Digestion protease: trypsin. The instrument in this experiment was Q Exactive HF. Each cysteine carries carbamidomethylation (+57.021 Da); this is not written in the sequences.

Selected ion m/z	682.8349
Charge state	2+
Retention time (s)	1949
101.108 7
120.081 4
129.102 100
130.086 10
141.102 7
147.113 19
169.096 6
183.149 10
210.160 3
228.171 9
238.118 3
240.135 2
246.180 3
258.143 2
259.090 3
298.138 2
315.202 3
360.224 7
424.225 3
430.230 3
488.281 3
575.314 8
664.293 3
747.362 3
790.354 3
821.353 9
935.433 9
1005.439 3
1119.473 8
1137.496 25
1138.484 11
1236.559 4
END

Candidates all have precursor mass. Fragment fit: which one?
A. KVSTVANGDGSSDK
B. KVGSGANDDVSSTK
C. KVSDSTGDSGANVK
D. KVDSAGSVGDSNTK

KVSDSTGDSGANVK (C).

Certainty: very high
Peak annotations: 101.11 (a1+); 129.10 (y1-H2O+); 130.09 (y1-NH3+); 147.11 (y1+); 210.16 (b2-H2O+); 228.17 (b2+); 246.18 (y2+); 315.20 (b3+); 360.22 (y3+); 430.23 (b4+); 488.28 (y5+); 575.31 (y6+); 747.36 (y8+); 790.35 (b8+); 935.43 (y10+); 1005.44 (b11+); 1119.47 (b12+); 1137.50 (y12+); 1236.56 (y13+)